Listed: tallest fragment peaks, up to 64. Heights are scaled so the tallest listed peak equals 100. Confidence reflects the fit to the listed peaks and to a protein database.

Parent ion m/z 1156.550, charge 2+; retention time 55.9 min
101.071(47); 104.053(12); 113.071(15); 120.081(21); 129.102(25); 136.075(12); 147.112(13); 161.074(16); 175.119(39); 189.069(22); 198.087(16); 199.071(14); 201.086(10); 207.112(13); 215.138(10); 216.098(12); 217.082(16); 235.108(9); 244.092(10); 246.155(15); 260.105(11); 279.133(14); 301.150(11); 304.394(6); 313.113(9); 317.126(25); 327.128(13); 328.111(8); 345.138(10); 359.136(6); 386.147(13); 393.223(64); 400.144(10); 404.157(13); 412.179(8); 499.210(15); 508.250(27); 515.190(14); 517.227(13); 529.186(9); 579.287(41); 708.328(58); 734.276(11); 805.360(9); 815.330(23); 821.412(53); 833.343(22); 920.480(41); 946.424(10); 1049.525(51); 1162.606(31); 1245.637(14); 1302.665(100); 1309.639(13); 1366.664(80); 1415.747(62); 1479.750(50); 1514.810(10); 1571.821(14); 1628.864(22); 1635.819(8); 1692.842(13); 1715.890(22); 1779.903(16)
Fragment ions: y1 at 175.119, y2 at 246.155, y3 at 393.223, y4 at 508.250, y5 at 579.287, y6 at 708.328, y7 at 821.412, y8 at 920.480, y9 at 1049.525, y10 at 1162.606, y11 at 1309.639, y12 at 1366.664, y13 at 1479.750, y15 at 1635.819, y16 at 1692.842, y17 at 1779.903, b2 at 189.069, b3 at 317.126, b4 at 404.157, b8 at 734.276, b9 at 833.343, b10 at 946.424, y11-64 at 1245.637, y12-64 at 1302.665, y13-64 at 1415.747, y14-64 at 1514.810, y16-64 at 1628.864, y17-64 at 1715.890, b4-18 at 386.147, b5-18 at 515.190, b9-18 at 815.330, a2 at 161.074, QS-18 internal at 198.087, SE-18 internal at 199.071, EA internal at 201.086, QS internal at 216.098, SE internal at 217.082, MQ internal at 260.105, SGGV internal at 301.150, QSE-18 internal at 327.128, QSE internal at 345.138, imm. Q at 101.071, imm. M at 104.053, imm. F at 120.081
Likeliest peptide: GMQSESGGVIGM[Oxidation]IEVIEADFAR (prob. 99%)
Chemical formula: C97H158N26O35S2
Calculated mass: 2311.0824 Da
Bonds covered: 20 of 21
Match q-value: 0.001
Protein: Tubulin-specific chaperone A (PCOR1329_LOCUS4157, A0ABN9PLZ8)
Position in protein: 29-50
Observed mass: 2311.085 Da

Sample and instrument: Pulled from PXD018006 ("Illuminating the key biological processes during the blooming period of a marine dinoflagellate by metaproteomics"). Derived from Prorocentrum donghaiense. Conditions of this sample: material: cells (field phytoplankton); setting: coastal sea, dinoflagellate bloom area; extract: tryptic peptides, high-pH reversed-phase fraction. The proteins were cleaved with trypsin. Spectra from Q Exactive HF, fragmentation method HCD.